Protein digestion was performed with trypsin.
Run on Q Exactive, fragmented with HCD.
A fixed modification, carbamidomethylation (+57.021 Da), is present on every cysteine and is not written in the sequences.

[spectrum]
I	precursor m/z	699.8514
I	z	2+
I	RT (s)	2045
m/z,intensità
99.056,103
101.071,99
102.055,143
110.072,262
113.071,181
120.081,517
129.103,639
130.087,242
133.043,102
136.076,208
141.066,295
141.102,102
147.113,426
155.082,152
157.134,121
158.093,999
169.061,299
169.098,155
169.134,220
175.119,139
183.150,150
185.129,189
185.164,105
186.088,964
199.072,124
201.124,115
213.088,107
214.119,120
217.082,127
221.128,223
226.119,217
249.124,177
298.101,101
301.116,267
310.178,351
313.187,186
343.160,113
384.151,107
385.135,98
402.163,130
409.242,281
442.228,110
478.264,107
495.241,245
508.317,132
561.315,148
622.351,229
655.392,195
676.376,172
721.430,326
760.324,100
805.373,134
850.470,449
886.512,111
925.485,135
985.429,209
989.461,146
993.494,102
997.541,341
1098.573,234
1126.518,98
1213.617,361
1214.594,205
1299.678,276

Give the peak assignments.
147.11: y1 +K, 310.18: y2 +Y, 409.24: y3 +V, 508.32: y4 +V, 622.35: y5 +N, 721.43: y6 +V, 850.47: y7 +E, 997.54: y8 +F, 1098.57: y9 +T, 1213.62: y10 +D, 186.09: b2 +NA, 301.12: b3 +D, 402.16: b4 +T, 129.10: y1-H2O, 130.09: y1-NH3, 169.06: b2-NH3, 384.15: b4-H2O, 385.14: b4-NH3, 760.32: b7-NH3, 158.09: a2, 199.07: internal-DT-H2O, 214.12: internal-VN, 217.08: internal-DT, 221.13: internal-TF-CO, 249.12: internal-TF, 313.19: internal-VNV, 343.16: internal-EVN, 442.23: internal-EVNV, 102.06: imm E, 120.08: imm F, 136.08: imm Y

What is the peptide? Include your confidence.
NADTFEVNVVYK 0.99

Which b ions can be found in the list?
b2, b3 and b4.

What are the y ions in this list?
y1, y2, y3, y4, y5, y6, y7, y8, y9 and y10.

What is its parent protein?
Ribosome hibernation promoting factor (raiA, B0MGZ9, Anaerostipes caccae), residues 152 to 163.

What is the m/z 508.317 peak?
m/z 508.317 is labelled y4, which refers to the last 4 residues (VVYK), charge 1+.